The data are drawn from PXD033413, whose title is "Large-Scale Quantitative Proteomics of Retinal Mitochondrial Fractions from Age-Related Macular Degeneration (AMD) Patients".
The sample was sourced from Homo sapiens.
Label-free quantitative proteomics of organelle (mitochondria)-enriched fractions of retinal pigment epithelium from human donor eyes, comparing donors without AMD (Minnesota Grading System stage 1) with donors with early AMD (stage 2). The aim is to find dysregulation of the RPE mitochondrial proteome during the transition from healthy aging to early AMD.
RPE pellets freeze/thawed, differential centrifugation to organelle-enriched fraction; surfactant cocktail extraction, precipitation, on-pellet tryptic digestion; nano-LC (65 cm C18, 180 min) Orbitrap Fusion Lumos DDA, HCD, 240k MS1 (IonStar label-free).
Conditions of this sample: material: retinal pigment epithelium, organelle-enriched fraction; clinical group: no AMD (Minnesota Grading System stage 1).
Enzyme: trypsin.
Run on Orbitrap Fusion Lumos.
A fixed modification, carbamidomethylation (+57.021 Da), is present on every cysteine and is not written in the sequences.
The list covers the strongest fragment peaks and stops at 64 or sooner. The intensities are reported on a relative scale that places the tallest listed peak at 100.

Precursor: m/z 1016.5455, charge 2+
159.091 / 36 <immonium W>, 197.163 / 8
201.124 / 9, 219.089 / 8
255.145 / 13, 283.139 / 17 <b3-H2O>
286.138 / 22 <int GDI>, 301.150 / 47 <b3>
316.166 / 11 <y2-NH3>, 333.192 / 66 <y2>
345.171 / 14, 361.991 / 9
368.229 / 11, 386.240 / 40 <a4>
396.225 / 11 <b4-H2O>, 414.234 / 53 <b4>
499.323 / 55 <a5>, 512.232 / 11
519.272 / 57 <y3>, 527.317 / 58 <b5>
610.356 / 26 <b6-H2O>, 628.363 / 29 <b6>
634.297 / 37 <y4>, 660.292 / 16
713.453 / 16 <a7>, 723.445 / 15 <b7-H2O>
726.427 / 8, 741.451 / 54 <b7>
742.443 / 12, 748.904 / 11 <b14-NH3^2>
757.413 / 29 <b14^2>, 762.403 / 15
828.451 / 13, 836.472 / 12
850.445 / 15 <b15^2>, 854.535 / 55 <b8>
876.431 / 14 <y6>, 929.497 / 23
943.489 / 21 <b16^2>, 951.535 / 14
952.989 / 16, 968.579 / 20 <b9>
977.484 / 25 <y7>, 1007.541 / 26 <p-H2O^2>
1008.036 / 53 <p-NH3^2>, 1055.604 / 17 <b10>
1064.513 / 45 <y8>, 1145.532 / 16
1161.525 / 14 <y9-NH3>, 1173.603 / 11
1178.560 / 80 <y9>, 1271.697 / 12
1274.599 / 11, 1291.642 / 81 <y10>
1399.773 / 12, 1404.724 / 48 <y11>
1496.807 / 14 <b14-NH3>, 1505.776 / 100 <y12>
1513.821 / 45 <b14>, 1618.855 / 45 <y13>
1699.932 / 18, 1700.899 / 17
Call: KGDILTLLNSTNKDWWK 99%
Elemental formula: C93H146N24O27
Precursor error: -1.2 ppm
Intensity explained: 82%
Bond coverage: 13 of 16
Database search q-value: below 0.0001
Source protein: Spectrin alpha chain, non-erythrocytic 1 (SPTAN1, Q13813)
Position in protein: 990-1006